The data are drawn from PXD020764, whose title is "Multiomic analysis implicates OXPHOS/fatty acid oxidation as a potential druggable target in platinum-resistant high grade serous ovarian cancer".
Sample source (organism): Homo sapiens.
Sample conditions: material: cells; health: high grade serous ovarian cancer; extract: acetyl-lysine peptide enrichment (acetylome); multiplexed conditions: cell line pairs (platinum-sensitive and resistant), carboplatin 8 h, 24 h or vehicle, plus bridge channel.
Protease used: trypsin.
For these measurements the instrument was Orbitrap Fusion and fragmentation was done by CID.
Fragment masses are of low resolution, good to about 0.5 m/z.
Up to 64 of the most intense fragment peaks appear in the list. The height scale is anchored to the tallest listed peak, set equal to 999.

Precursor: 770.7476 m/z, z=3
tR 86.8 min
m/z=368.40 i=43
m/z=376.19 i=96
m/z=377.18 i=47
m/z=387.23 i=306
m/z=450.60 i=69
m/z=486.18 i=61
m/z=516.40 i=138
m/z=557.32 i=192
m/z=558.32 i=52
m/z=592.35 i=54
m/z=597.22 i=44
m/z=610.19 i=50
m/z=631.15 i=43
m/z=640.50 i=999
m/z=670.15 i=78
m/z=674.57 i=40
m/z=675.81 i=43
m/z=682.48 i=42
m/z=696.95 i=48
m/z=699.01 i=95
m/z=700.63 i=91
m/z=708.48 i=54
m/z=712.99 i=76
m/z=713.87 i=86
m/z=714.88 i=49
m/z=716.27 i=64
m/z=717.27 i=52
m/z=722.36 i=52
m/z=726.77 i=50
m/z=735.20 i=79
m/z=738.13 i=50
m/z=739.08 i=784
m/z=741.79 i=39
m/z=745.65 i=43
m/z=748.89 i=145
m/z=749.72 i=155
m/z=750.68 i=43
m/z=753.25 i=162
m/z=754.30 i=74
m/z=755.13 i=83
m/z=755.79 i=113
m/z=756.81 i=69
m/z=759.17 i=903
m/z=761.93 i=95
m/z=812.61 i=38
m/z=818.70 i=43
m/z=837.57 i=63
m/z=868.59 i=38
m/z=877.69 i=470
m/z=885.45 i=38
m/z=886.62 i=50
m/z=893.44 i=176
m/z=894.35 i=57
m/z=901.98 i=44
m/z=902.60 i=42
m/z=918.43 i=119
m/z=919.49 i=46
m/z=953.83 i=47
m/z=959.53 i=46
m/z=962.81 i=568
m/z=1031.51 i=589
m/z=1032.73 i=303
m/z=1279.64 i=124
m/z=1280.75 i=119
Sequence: [+229.1629]-QGAPTSFLPPEASQLK[+42.0106]PDR (highly likely)
Modifications: a TMT 6/10/11-plex tag on the N-terminus and acetylation on K16
Formula: C100[13C]4H165N26[15N]O32
Theoretical neutral mass: 2309.2219 Da
Mass error: -0.4 ppm
Explained intensity: 44%
Protein's organism: Homo sapiens
Observed mass: 2309.221 Da
Matched peaks:
m/z 640.50: y11^2+
m/z 1031.51: b8
m/z 962.81: b16^2+
m/z 877.69: b15^2+
m/z 387.23: y3 or a2
m/z 557.32: y4
m/z 516.40: b8^2+
m/z 1279.64: y11
m/z 918.43: b7
m/z 1280.75: y11 isotope
m/z 713.87: b12^2+
m/z 486.18: b3
m/z 558.32: y4 isotope
m/z 696.95: y12^2+
m/z 919.49: b7 isotope
m/z 885.45: y7